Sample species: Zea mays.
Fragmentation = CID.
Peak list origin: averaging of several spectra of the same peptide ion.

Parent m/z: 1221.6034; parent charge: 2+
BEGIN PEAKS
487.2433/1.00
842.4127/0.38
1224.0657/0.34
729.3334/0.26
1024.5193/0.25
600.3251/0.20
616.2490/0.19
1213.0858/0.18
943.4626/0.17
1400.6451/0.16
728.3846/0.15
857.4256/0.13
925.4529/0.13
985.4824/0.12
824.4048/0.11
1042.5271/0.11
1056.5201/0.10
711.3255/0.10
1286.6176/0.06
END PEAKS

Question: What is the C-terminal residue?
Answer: K, that is, lysine.

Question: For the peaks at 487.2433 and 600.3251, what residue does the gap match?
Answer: The step is 113.0818; leucine or isoleucine (L/I) has residue mass 113.0841 and matches it.

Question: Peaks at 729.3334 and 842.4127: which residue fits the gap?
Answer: The two peaks differ by 113.0793; this matches leucine or isoleucine (L/I), residue mass 113.0841.

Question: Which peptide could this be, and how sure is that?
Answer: DGSQLDLLTVNETAQEQLPENK
Match confidence: secure, 99%
Runners-up: none

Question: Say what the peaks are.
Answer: 487.2433 -> y4; 600.3251 -> y5 +L; 728.3846 -> y6 +Q; 857.4256 -> y7 +E; 985.4824 -> y8 +Q; 1056.5201 -> y9 +A; 1286.6176 -> y11 +ET; 1400.6451 -> y12 +N; 616.2490 -> b6; 729.3334 -> b7 +L; 842.4127 -> b8 +L; 943.4626 -> b9 +T; 1042.5271 -> b10 +V; 711.3255 -> b7-18; 824.4048 -> b8-18; 925.4529 -> b9-18; 1024.5193 -> b10-18; 1213.0858 -> parent-17^2+

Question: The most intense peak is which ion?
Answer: For m/z 487.2433, the assignment is y4: the last 4 residues (PENK), charge 1+.

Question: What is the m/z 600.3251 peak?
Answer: At m/z 600.3251: y5, corresponding to the last 5 residues (LPENK), charge 1+.

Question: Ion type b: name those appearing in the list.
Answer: b6, b7, b8, b9 and b10.